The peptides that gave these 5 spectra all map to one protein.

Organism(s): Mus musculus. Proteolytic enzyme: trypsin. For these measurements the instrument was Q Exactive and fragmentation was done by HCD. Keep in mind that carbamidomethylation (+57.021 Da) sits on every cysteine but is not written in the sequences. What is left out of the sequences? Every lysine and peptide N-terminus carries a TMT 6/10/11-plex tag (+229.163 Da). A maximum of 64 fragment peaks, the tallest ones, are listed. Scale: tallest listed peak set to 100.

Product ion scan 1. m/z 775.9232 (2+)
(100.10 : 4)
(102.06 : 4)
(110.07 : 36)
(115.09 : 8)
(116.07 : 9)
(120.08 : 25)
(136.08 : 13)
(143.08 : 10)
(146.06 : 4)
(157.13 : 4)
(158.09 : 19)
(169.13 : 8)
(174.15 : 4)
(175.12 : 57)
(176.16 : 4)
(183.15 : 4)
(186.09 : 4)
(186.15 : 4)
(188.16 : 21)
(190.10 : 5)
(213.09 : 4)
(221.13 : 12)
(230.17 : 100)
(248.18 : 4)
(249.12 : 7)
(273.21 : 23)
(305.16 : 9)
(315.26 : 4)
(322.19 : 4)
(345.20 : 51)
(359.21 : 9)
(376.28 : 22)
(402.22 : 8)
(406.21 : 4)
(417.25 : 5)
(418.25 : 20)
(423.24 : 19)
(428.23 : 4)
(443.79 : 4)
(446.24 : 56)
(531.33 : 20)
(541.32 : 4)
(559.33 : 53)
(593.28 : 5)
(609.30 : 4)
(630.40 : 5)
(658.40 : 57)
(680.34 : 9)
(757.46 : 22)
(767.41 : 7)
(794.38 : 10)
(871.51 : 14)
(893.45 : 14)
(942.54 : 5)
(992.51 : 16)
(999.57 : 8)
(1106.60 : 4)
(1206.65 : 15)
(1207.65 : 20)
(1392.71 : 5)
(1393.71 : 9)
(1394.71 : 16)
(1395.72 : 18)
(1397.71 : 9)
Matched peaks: [(102.06, "immonium E"), (120.08, "immonium F"), (158.09, "y1-17"), (175.12, "y1"), (186.09, "int NA"), (221.13, "int TF-28"), (230.17, "tag ion"), (249.12, "int TF"), (305.16, "y2-17"), (322.19, "y2"), (345.20, "b1"), (406.21, "y3-17"), (418.25, "a2"), (423.24, "y3"), (428.23, "b2-18"), (446.24, "b2"), (531.33, "a3"), (541.32, "b3-18"), (559.33, "b3"), (609.30, "y5"), (630.40, "a4"), (658.40, "b4"), (680.34, "y6"), (757.46, "b5"), (767.41, "parent-17^2"), (794.38, "y7"), (871.51, "b6"), (893.45, "y8"), (942.54, "b7"), (992.51, "y9"), (999.57, "b8"), (1206.65, "y11"), (1207.65, "y11 M+1")]
Proposed sequence: DTIVVNAGETFR, probability 0.99

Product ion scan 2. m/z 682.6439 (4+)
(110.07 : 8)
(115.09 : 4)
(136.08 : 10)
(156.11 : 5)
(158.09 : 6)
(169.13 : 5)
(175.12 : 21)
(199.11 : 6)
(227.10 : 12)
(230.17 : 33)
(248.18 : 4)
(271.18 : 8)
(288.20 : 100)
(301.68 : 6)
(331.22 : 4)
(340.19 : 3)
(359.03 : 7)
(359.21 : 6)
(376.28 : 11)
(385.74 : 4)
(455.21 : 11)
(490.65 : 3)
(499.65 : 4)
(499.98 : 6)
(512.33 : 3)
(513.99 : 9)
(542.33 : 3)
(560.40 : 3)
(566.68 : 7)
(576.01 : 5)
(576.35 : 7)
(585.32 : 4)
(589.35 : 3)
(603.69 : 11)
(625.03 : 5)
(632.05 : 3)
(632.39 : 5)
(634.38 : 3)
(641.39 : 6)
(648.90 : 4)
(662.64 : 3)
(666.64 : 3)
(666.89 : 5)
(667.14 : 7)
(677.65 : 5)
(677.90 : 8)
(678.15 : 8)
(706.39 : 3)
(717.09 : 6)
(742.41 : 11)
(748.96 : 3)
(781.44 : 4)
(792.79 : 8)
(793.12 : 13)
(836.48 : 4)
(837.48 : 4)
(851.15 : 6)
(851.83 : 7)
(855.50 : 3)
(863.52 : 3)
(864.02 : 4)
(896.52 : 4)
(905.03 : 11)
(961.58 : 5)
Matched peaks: [(158.09, "y1-17"), (175.12, "y1"), (199.11, "int PE-28"), (227.10, "int PE"), (230.17, "tag ion"), (271.18, "y2-17"), (288.20, "y2"), (301.68, "b3^2"), (331.22, "a1"), (340.19, "int LPE"), (359.21, "b1"), (455.21, "int PELD"), (499.65, "b9^3"), (499.98, "b9^3 M+1"), (542.33, "b10^3"), (576.01, "b11^3"), (576.35, "b11^3 M+1"), (585.32, "b3-17"), (625.03, "b12^3"), (666.64, "parent-64^4"), (666.89, "parent-64^4 M+1"), (667.14, "parent-64^4 M+2"), (742.41, "y6"), (748.96, "b9^2"), (781.44, "b5-17"), (837.48, "y7-18"), (851.83, "b18^3"), (855.50, "y7"), (863.52, "b11^2"), (864.02, "b11^2 M+1")]
Proposed sequence: ESRPVIVKEQTM(+15.99)LPELDLR, probability 0.99

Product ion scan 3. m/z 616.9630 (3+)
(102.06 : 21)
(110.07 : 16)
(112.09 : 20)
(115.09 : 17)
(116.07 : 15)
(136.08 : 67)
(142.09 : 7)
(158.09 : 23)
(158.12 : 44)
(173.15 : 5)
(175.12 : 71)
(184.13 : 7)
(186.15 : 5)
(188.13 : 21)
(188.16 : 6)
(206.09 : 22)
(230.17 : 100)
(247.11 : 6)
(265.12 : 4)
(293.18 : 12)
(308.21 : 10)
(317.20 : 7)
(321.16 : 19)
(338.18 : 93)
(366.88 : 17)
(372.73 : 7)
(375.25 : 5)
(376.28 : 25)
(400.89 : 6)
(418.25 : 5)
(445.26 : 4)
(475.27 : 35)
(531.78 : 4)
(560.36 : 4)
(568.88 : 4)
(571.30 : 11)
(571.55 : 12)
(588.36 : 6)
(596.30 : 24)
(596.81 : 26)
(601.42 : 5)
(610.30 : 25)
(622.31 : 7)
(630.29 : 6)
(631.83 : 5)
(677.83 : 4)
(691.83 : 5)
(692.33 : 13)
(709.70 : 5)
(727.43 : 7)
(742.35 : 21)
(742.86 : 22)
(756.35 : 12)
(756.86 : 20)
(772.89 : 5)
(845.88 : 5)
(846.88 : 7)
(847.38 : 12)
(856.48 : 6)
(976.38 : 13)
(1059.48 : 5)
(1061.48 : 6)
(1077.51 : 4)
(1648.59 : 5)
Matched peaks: [(102.06, "immonium E"), (112.09, "immonium R-17"), (136.08, "immonium Y"), (158.09, "y1-17"), (175.12, "y1"), (230.17, "tag ion"), (317.20, "b1"), (321.16, "y2-17"), (338.18, "y2"), (372.73, "b5^2"), (418.25, "b2"), (475.27, "b3"), (560.36, "a4"), (588.36, "b4"), (610.30, "b9^2"), (630.29, "y4"), (691.83, "b10^2"), (727.43, "b5-17"), (756.35, "b11^2"), (756.86, "b11^2 M+1"), (856.48, "b6-17"), (976.38, "y7")]
Proposed sequence: STGLREGCEYEYR, probability 0.99

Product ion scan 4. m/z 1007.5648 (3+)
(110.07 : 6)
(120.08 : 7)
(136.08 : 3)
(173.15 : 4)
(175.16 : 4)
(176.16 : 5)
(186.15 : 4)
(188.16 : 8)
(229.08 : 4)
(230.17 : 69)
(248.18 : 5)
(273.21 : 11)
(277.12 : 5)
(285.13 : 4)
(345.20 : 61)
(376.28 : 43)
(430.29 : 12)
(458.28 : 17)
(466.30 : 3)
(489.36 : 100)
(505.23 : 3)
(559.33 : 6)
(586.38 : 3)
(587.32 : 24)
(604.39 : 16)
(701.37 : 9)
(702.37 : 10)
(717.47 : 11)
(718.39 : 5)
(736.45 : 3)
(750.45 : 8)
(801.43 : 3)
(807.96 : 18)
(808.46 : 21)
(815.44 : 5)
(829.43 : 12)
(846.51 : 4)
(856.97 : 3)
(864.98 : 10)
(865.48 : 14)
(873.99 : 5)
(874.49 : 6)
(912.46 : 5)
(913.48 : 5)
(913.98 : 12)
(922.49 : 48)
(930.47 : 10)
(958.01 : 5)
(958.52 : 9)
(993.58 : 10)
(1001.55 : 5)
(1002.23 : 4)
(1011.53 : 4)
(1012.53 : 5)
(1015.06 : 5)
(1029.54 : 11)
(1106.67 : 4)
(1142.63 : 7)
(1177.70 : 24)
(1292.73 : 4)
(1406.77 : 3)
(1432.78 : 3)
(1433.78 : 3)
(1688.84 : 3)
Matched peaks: [(120.08, "immonium F"), (230.17, "tag ion"), (277.12, "int FE"), (345.20, "b1"), (376.28, "y1"), (430.29, "a2"), (458.28, "b2"), (489.36, "y2"), (505.23, "int FEID"), (559.33, "a3"), (586.38, "y3-18"), (587.32, "b3"), (604.39, "y3"), (701.37, "b4"), (702.37, "int KDND"), (717.47, "y4"), (750.45, "b9^2"), (801.43, "a5"), (807.96, "b10^2"), (808.46, "b10^2 M+1"), (829.43, "b5"), (846.51, "y5"), (864.98, "b11^2"), (865.48, "b11^2 M+1"), (912.46, "b6-18"), (913.98, "b12-17^2"), (922.49, "b12^2"), (930.47, "b6"), (958.01, "b13^2"), (958.52, "b13^2 M+1"), (993.58, "y6"), (1001.55, "a7"), (1011.53, "b7-18"), (1012.53, "b7-18 M+1"), (1029.54, "b7"), (1106.67, "y7"), (1142.63, "b8"), (1177.70, "y8"), (1292.73, "y9"), (1406.77, "y10")]
Proposed sequence: DIENQTVLKDNDAIFEIDIK, probability 0.99

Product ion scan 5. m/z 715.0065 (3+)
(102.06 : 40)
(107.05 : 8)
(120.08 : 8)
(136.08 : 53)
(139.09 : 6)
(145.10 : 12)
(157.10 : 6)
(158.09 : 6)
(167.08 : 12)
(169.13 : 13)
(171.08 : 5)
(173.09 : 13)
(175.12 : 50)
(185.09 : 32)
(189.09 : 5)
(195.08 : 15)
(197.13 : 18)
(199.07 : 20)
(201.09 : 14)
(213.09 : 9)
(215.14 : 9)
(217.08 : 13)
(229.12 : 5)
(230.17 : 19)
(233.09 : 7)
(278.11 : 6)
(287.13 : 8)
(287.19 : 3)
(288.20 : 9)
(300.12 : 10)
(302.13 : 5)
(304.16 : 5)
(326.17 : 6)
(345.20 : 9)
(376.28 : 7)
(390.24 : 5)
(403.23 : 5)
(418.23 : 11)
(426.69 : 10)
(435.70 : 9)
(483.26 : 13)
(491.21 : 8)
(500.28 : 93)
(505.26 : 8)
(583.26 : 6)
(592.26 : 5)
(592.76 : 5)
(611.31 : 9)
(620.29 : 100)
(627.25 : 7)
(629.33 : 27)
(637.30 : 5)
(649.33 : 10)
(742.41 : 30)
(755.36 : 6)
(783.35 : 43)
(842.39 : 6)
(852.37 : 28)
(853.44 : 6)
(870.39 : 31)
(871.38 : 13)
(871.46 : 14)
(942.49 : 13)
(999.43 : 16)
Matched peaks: [(102.06, "immonium E"), (136.08, "immonium Y"), (145.10, "int TA-28"), (158.09, "y1-17"), (169.13, "int PV-28"), (173.09, "int TA"), (175.12, "y1"), (189.09, "int SE-28"), (197.13, "int PV"), (199.07, "int SE-18"), (201.09, "int AE"), (217.08, "int SE"), (229.12, "int VE"), (230.17, "tag ion"), (287.13, "y2-17"), (287.19, "b1"), (302.13, "int TAE"), (304.16, "y2"), (326.17, "int EPV"), (390.24, "a2"), (403.23, "y3"), (418.23, "b2"), (483.26, "y4-17"), (500.28, "y4"), (505.26, "b3"), (611.31, "y5-18"), (620.29, "b4"), (629.33, "y5"), (742.41, "y6"), (755.36, "a5"), (783.35, "b5"), (842.39, "a6"), (852.37, "b6-18"), (853.44, "y7-18"), (870.39, "b6"), (871.46, "y7"), (942.49, "y8"), (999.43, "b7")]
Proposed sequence: GMSDYSETTAEIEPVER, probability 0.99

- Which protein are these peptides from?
  Titin (Ttn, A2ASS6).